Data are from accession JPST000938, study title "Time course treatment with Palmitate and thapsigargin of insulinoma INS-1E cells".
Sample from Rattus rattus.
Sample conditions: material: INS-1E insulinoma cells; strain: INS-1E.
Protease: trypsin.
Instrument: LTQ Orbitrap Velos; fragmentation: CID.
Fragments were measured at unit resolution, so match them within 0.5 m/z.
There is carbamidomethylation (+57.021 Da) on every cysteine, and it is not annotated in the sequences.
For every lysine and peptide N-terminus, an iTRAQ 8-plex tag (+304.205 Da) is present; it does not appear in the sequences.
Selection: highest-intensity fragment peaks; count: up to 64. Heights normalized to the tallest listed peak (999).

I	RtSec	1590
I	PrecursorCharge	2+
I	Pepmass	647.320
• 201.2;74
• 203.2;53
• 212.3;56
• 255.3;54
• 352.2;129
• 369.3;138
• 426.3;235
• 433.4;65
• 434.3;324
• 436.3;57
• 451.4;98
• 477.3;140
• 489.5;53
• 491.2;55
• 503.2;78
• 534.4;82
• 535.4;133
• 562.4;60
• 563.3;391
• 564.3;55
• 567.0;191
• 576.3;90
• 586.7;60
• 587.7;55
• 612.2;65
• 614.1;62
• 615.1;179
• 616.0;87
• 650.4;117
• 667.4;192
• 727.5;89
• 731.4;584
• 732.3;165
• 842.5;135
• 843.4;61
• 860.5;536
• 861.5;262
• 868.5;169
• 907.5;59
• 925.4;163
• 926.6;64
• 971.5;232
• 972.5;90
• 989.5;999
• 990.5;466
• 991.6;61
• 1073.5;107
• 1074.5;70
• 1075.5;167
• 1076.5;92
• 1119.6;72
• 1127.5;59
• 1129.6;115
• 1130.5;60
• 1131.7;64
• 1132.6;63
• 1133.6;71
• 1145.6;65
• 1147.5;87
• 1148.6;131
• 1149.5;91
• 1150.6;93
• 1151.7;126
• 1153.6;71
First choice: EESW(+31.99)GPPR [good, 90%]
Intensity explained: 39%
Cleavages seen: 6 of 7
Protein match: Eukaryotic translation initiation factor 3 subunit A (Eif3a, Q1JU68)
Protein positions: 1157-1164
Peak assignments: 731.4 (y6) | 860.5 (y7) | 563.3 (b2) | 434.3 (b1) | 861.5 (y7 M+1) | 426.3 (y4) | 868.5 (b4) | 732.3 (y6 M+1) | 925.4 (b5) | 369.3 (y3) | 535.4 (a2) | 352.2 (y3-NH3) | 650.4 (b3) | 1119.6 (b7) | 907.5 (b5-H2O) | 564.3 (b2 M+1) | 255.3 (y2-NH3)